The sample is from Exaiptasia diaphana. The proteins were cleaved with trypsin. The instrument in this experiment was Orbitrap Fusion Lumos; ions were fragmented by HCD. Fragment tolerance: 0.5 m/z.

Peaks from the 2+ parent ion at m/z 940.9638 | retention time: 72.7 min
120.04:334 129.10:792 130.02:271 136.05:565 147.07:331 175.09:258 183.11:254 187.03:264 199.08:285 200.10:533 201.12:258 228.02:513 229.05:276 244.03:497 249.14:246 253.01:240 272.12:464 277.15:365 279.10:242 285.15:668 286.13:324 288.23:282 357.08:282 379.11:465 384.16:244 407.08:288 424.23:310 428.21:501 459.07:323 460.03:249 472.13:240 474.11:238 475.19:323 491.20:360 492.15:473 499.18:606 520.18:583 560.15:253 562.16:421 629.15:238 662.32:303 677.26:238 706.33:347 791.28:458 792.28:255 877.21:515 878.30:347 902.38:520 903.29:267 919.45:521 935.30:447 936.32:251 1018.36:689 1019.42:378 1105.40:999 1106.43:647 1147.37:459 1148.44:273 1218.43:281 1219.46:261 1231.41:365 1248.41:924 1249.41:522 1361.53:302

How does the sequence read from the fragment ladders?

Precursor (2+) at m/z 940.9638: neutral mass 1879.913 Da.

y fragments, read from the C-terminus, starting with one water and one proton (19.018):
y1 147.07: +128.05 = K/Q
y 491.20: +344.13 = an unread stretch
y 562.16: +70.96 = A
y 677.26: +115.10 = D
y 791.28: +114.02 = N
y 919.45: +128.17 = K/Q
y 1018.36: +98.91 = V
y 1147.37: +129.01 = E
y 1248.41: +101.04 = T
y 1361.53: +113.12 = L/I
Last y ion to MH+: 519.39 = an unread stretch

From the N-terminus, the b series, with one proton (1.007) as its origin:
b 244.03: +243.02 = perhaps D + K/Q, or E + N, or G + W, or R + S (order unknown)
b 407.08: +163.05 = Y
b 520.18: +113.10 = L/I

Combined: [gap 243.02]YLLTEV(K/Q)NDA[gap 344.13](K/Q). These steps give only the mass of each gap. Leu and Ile weigh the same, so both are written L.

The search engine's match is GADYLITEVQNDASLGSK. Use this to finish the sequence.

GAD weighs 243.086, for the gap of 243.02.
SLGS weighs 344.170, for the gap of 344.13.
The peptide's calculated mass is 1879.916 Da.

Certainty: 99%
Marked peaks:
m/z 1248.41: y_12
m/z 129.10: b_2 or y_1-18
m/z 1018.36: y_10
m/z 520.18: b_5
m/z 136.05: imm(Y)
m/z 1249.41: y_12 iso1
m/z 919.45: y_9
m/z 877.21: y_16(2+)
m/z 244.03: b_3
m/z 1147.37: y_11
m/z 791.28: y_8
m/z 562.16: y_6
m/z 1019.42: y_10 iso1
m/z 491.20: y_5
m/z 147.07: y_1
m/z 1361.53: y_13
m/z 407.08: b_4
m/z 1148.44: y_11 iso1
m/z 792.28: y_8 iso1
m/z 474.11: y_5-17
m/z 677.26: y_7